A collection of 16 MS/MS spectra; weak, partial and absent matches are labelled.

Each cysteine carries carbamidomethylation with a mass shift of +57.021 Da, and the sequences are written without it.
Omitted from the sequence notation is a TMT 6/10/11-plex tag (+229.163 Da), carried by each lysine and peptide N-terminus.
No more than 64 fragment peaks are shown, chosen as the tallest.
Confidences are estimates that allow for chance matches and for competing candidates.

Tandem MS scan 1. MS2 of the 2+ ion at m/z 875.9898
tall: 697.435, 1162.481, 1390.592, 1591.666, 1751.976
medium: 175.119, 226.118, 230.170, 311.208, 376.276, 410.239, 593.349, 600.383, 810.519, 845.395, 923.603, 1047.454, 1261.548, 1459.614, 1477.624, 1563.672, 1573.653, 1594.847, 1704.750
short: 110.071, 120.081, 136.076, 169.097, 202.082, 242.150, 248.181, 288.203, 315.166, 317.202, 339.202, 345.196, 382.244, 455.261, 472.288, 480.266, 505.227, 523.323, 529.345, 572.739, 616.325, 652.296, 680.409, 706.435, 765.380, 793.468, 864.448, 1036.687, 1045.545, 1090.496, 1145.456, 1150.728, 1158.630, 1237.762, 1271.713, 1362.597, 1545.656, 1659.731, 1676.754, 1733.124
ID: SYLLSMGIANPVTR
Confidence: probable
Next best: -
Monoisotopic mass: 1749.9650 Da
Share of listed intensity explained: 13%
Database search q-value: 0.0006
Residues whose order the peaks leave open: M6-N10, P11-T13
Fragment annotation: 136.076 (imm(Y)), 175.119 (y1), 230.170 (cleaved tag), 317.202 (b1), 455.261 (y4-NH3), 472.288 (y4), 480.266 (b2), 593.349 (b3), 706.435 (b4), 793.468 (b5), 1045.545 (y10), 1158.630 (y11), 1271.713 (y12)

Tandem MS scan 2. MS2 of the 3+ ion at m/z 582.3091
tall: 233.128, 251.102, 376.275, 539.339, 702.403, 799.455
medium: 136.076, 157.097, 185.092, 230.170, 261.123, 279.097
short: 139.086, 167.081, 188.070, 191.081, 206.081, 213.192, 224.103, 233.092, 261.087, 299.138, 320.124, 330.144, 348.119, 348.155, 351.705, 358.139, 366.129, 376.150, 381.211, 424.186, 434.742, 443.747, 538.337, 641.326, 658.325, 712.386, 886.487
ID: SPDELPSAGGDGGK
Confidence: possible
Next best: -
Fragment annotation: 230.170 (cleaved tag), 376.275 (y1), 658.325 (b4)

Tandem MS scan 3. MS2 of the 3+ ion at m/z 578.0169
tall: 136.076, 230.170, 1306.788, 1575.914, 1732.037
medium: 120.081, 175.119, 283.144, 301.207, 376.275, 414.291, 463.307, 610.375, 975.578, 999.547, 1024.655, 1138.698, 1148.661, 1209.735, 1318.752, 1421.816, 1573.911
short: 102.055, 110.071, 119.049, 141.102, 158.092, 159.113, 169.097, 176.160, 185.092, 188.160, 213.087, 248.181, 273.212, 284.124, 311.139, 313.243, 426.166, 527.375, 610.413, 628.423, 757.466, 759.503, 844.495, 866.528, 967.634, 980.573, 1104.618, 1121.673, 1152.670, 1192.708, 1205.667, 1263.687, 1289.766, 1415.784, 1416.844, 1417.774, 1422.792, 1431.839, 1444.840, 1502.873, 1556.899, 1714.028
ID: AILTESENKLR
Confidence: probable
Next best: -
Monoisotopic mass: 1731.0296 Da
Share of listed intensity explained: 35%
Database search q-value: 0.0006
Residues whose order the peaks leave open: N8-K9
Fragment annotation: 102.055 (imm(E)), 158.092 (y1-NH3), 175.119 (y1), 230.170 (cleaved tag), 273.212 (a1), 301.207 (b1), 414.291 (b2), 527.375 (b3), 610.413 (b4-H2O), 628.423 (b4), 757.466 (b5), 759.503 (y4), 844.495 (b6), 975.578 (y6), 1104.618 (y7), 1205.667 (y8), 1318.752 (y9), 1416.844 (a9), 1431.839 (y10), 1444.840 (b9), 1732.037 (precursor)

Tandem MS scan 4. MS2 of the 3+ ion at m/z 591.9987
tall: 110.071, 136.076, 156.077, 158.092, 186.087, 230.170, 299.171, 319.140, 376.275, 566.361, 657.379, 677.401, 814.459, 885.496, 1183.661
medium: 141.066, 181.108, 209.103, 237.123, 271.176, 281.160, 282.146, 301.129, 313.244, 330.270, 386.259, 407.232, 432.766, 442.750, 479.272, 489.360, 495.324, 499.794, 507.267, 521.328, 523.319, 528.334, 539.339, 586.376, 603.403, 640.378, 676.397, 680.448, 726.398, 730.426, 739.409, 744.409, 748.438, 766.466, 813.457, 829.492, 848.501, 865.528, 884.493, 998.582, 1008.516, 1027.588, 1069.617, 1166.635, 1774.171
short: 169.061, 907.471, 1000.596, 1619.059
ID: NALESYTYNIK
Confidence: confident
Next best: -
Monoisotopic mass: 1772.9714 Da
Share of listed intensity explained: 27%
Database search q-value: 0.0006
Residues whose order the peaks leave open: N1-L3
Fragment annotation: 136.076 (imm(Y)), 230.170 (cleaved tag), 376.275 (y1), 489.360 (y2), 528.334 (b3), 586.376 (y3-NH3), 603.403 (y3), 657.379 (b4), 726.398 (b5-H2O), 744.409 (b5), 766.466 (y4), 907.471 (b6), 1008.516 (b7)

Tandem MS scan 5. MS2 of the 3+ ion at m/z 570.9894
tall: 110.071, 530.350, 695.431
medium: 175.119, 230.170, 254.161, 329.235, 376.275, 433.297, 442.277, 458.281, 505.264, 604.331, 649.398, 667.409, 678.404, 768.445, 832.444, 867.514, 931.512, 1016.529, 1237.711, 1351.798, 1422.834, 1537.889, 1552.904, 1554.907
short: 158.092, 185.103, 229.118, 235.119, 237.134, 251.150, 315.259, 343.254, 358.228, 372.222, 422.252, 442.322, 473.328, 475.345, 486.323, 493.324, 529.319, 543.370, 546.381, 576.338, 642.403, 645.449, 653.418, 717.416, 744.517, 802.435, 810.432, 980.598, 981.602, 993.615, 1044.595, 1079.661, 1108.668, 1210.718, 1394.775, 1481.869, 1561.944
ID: LGELCVDPRPAVR
Confidence: confident
Next best: -
Monoisotopic mass: 1709.9450 Da
Share of listed intensity explained: 28%
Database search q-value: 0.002
Residues whose order the peaks leave open: G2-E3, V6-D7, P8-R9, P10-V12
Fragment annotation: 158.092 (y1-NH3), 175.119 (y1), 230.170 (cleaved tag), 315.259 (a1), 343.254 (b1), 422.252 (int(PRPA)), 442.277 (y4), 529.319 (b3), 642.403 (b4), 678.404 (y6-NH3), 695.431 (y6), 802.435 (b5), 1016.529 (b7)

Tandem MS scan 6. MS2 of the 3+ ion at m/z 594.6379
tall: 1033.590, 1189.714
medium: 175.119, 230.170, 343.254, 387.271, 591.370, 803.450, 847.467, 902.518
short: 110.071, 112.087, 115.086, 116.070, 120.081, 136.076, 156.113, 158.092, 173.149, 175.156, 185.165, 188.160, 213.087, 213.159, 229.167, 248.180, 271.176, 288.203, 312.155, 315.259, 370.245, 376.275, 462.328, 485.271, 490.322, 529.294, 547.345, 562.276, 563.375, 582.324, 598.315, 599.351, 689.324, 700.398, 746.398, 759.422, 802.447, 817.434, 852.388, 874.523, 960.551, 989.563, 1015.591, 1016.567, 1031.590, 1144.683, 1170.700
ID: QGNCYLAALNCLR
Confidence: probable
Next best: -
Monoisotopic mass: 1780.8915 Da
Share of listed intensity explained: 19%
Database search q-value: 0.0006
Residues whose order the peaks leave open: Q1-N3, A8-L9, N10-C11
Fragment annotation: 112.087 (imm(R-NH3)), 136.076 (imm(Y)), 158.092 (y1-NH3), 175.119 (y1), 230.170 (cleaved tag), 271.176 (y2-NH3), 288.203 (y2), 529.294 (b3), 562.276 (y4), 689.324 (b4), 746.398 (y6), 817.434 (y7), 852.388 (b5)

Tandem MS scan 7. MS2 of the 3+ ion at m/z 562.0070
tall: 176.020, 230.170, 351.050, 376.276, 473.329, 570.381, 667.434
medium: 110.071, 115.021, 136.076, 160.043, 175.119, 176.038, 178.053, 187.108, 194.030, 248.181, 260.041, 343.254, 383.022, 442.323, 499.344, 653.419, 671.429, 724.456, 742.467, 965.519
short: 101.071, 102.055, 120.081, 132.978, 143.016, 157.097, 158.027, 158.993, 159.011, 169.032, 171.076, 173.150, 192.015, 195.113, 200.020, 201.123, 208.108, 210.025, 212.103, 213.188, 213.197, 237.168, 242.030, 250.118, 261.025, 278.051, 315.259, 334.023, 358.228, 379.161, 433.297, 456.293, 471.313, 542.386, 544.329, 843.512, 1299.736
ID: LVGATATSSPPPK
Confidence: confident
Next best: -
Monoisotopic mass: 1682.9973 Da
Share of listed intensity explained: 49%
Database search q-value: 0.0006
Residues whose order the peaks leave open: none
Fragment annotation: 157.097 (int(VG)), 195.113 (int(PP)), 230.170 (cleaved tag), 237.168 (y2++), 315.259 (a1), 343.254 (b1), 376.276 (y1), 442.323 (b2), 473.329 (y2), 499.344 (b3), 542.386 (a4), 570.381 (b4), 653.419 (b5-H2O), 667.434 (y4), 671.429 (b5), 724.456 (b6-H2O), 742.467 (b6), 843.512 (b7)

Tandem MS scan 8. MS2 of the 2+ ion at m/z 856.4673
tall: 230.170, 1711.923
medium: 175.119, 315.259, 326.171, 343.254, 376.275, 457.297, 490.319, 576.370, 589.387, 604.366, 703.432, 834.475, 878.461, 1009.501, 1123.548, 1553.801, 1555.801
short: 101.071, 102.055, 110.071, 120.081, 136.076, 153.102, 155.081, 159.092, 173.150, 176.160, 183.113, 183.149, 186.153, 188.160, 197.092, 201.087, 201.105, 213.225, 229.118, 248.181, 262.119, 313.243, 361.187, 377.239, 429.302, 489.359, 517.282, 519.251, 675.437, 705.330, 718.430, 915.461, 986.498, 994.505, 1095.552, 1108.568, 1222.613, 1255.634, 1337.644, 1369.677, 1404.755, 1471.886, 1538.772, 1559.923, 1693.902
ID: INFVMCEVNK
Confidence: confident
Next best: -
Monoisotopic mass: 1710.9203 Da
Share of listed intensity explained: 68%
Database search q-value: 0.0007
Residues whose order the peaks leave open: none
Fragment annotation: 102.055 (imm(E)), 120.081 (imm(F)), 230.170 (cleaved tag), 315.259 (a1), 343.254 (b1), 361.187 (int(NFV)), 376.275 (y1), 429.302 (a2), 457.297 (b2), 490.319 (y2), 576.370 (a3), 589.387 (y3), 604.366 (b3), 675.437 (a4), 703.432 (b4), 718.430 (y4), 834.475 (b5), 878.461 (y5), 994.505 (b6), 1009.501 (y6), 1095.552 (a7), 1108.568 (y7), 1123.548 (b7), 1222.613 (b8), 1255.634 (y8), 1369.677 (y9), 1711.923 (precursor)

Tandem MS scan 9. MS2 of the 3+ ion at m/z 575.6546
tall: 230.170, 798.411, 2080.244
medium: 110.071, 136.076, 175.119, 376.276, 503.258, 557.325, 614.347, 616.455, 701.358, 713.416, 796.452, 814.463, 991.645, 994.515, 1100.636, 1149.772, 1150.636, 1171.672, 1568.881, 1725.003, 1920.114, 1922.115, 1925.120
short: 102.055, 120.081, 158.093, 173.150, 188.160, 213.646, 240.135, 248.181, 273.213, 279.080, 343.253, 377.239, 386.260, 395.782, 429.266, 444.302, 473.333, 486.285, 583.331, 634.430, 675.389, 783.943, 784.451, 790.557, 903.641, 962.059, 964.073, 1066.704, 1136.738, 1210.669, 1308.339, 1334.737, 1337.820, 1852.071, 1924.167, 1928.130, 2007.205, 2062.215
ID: AQGAGVTLPPTPSGSR
Confidence: confident
Next best: -
Monoisotopic mass: 1723.9420 Da
Share of listed intensity explained: 35%
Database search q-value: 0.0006
Residues whose order the peaks leave open: A1-Q2, P10-T11, P12-S15
Fragment annotation: 158.093 (y1-NH3), 175.119 (y1), 230.170 (cleaved tag), 273.213 (a1), 429.266 (b2), 486.285 (b3), 503.258 (y5), 557.325 (b4), 614.347 (b5), 701.358 (y7), 713.416 (b6), 796.452 (b7-H2O), 798.411 (y8), 814.463 (b7)

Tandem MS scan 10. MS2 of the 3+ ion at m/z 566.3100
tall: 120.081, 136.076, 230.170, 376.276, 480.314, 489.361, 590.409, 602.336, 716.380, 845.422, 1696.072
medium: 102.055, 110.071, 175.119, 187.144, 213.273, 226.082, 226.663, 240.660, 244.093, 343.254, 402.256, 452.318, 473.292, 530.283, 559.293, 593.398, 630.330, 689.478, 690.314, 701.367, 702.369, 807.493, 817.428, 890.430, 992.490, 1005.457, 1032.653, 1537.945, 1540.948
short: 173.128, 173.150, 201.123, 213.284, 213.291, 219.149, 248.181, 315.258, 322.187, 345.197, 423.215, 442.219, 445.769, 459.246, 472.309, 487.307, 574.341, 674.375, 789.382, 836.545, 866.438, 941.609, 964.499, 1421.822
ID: LHIVDTVCAHFR
Confidence: confident
Next best: -
Monoisotopic mass: 1695.9082 Da
Share of listed intensity explained: 38%
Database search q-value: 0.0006
Residues whose order the peaks leave open: none
Fragment annotation: 110.071 (imm(H)), 120.081 (imm(F)), 175.119 (y1), 230.170 (cleaved tag), 240.660 (b2++), 315.258 (a1), 322.187 (y2), 343.254 (b1), 442.219 (y3-NH3), 445.769 (b6-H2O++), 452.318 (a2), 459.246 (y3), 480.314 (b2), 530.283 (y4), 593.398 (b3), 690.314 (y5), 789.382 (y6), 807.493 (b5), 890.430 (y7), 1005.457 (y8)

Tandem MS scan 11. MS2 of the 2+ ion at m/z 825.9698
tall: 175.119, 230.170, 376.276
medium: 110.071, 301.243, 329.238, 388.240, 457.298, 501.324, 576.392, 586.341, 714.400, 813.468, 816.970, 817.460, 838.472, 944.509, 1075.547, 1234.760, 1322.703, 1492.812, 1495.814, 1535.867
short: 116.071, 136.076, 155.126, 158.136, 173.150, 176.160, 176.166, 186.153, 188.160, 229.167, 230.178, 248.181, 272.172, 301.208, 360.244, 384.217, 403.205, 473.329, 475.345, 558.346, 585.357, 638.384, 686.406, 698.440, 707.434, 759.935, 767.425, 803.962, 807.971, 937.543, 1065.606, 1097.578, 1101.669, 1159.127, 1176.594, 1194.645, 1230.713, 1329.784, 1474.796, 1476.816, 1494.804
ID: VQEQVMMTVK
Confidence: confident
Next best: -
Monoisotopic mass: 1649.9250 Da
Share of listed intensity explained: 58%
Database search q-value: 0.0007
Residues whose order the peaks leave open: none
Fragment annotation: 230.170 (cleaved tag), 301.243 (a1), 329.238 (b1), 376.276 (y1), 457.298 (b2), 475.345 (y2), 558.346 (a3), 576.392 (y3), 586.341 (b3), 686.406 (a4), 707.434 (y4), 714.400 (b4), 813.468 (b5), 816.970 (precursor-H2O++), 817.460 (precursor-NH3++), 838.472 (y5), 937.543 (y6), 944.509 (b6), 1065.606 (y7), 1075.547 (b7), 1176.594 (b8), 1194.645 (y8), 1322.703 (y9)

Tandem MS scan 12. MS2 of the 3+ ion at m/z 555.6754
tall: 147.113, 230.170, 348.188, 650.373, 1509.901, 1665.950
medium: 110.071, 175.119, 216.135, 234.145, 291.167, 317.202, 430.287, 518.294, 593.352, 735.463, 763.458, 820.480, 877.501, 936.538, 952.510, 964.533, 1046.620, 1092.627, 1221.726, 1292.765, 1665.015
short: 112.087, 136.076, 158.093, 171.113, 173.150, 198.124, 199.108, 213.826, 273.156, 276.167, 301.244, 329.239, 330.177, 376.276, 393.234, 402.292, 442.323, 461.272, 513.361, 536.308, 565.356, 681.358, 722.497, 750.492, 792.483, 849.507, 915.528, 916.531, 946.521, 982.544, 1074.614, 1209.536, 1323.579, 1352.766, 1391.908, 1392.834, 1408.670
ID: YKPLSSSAVVR
Confidence: probable
Next best: -
Monoisotopic mass: 1664.0027 Da
Share of listed intensity explained: 17%
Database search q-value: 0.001
Residues whose order the peaks leave open: P3-S7
Fragment annotation: 112.087 (imm(R-NH3)), 136.076 (imm(Y)), 158.093 (y1-NH3), 175.119 (y1), 230.170 (cleaved tag), 393.234 (b1), 722.497 (a2), 750.492 (b2), 915.528 (y9), 1221.726 (b7), 1292.765 (b8), 1665.015 (precursor)

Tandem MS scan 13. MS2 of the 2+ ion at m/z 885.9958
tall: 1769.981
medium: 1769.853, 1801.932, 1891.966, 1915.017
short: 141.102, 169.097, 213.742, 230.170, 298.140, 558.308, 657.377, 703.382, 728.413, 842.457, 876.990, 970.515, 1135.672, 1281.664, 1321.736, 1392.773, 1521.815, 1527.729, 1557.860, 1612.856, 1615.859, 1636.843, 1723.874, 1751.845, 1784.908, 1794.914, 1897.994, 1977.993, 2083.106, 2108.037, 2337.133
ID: SSSSTNTSLLTSK
Confidence: possible
Next best: -
Fragment annotation: 230.170 (cleaved tag), 876.990 (precursor-H2O++)

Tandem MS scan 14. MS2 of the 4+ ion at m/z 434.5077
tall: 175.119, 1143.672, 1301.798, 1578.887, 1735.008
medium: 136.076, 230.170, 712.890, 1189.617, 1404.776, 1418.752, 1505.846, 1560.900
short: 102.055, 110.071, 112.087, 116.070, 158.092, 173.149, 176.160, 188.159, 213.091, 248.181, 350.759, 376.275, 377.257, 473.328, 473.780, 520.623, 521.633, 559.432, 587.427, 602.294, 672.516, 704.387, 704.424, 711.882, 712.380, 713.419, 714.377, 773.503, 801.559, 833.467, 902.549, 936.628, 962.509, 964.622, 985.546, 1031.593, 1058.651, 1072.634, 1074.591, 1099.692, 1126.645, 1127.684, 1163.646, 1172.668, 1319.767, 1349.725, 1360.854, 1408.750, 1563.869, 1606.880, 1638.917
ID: WKEEKGDR
Confidence: probable
Next best: -
Monoisotopic mass: 1734.0033 Da
Share of listed intensity explained: 30%
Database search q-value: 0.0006
Residues whose order the peaks leave open: K5-D7
Fragment annotation: 102.055 (imm(E)), 112.087 (imm(R-NH3)), 158.092 (y1-NH3), 175.119 (y1), 230.170 (cleaved tag), 704.424 (y4), 773.503 (b2), 833.467 (y5), 902.549 (b3), 962.509 (y6), 1031.593 (b4), 1319.767 (y7), 1560.900 (b7), 1735.008 (precursor)

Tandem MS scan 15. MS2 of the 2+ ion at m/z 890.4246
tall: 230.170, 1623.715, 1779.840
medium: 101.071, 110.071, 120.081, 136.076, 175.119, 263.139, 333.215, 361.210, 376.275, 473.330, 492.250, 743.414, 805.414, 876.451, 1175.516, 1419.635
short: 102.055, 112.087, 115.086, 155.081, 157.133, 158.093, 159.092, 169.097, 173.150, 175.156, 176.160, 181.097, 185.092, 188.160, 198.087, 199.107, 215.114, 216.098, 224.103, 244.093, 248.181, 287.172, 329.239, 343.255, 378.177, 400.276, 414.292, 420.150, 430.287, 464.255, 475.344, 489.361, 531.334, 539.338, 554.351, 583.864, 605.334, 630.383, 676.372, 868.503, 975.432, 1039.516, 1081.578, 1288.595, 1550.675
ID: MMIAEAYQSMYGR
Confidence: confident
Next best: -
Monoisotopic mass: 1778.8357 Da
Share of listed intensity explained: 52%
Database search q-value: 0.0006
Residues whose order the peaks leave open: Q8-G12
Fragment annotation: 101.071 (imm(Q)), 102.055 (imm(E)), 112.087 (imm(R-NH3)), 136.076 (imm(Y)), 158.093 (y1-NH3), 175.119 (y1), 215.114 (y2-NH3), 230.170 (cleaved tag), 333.215 (a1), 361.210 (b1), 378.177 (y3-NH3), 464.255 (a2), 492.250 (b2), 605.334 (b3), 676.372 (b4), 805.414 (b5), 876.451 (b6), 975.432 (y8), 1039.516 (b7), 1175.516 (y10), 1288.595 (y11), 1419.635 (y12), 1779.840 (precursor)

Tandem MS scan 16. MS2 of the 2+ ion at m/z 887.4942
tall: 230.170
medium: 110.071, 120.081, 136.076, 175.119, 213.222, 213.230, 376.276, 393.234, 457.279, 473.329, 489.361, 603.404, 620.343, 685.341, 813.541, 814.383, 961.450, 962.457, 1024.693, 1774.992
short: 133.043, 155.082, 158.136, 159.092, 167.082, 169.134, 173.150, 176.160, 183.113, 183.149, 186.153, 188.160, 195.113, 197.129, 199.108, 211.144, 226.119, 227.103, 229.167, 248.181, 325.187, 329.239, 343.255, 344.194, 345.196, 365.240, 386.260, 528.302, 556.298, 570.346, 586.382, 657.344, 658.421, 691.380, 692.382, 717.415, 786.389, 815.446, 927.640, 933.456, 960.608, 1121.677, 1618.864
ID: YYEEFPINLK
Confidence: confident
Next best: -
Monoisotopic mass: 1772.9755 Da
Share of listed intensity explained: 54%
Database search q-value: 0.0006
Residues whose order the peaks leave open: P6-I7
Fragment annotation: 120.081 (imm(F)), 136.076 (imm(Y)), 230.170 (cleaved tag), 325.187 (int(PIN)), 365.240 (a1), 376.276 (y1), 393.234 (b1), 489.361 (y2), 528.302 (a2), 556.298 (b2), 586.382 (y3-NH3), 603.404 (y3), 657.344 (a3), 685.341 (b3), 691.380 (y9++), 786.389 (a4), 813.541 (y5), 814.383 (b4), 933.456 (a5), 960.608 (y6), 961.450 (b5), 962.457 (b5 isotope)

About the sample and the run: The material is from Homo sapiens. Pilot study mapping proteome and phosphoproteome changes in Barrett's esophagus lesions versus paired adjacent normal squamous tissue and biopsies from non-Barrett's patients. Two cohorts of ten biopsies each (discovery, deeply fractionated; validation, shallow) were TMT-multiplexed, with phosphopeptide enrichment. Enzyme used for proteolysis: trypsin. Source instrument: Q Exactive HF-X. The peak lists were processed by MaxQuant, which moves fragments of known charge to their 1+ m/z.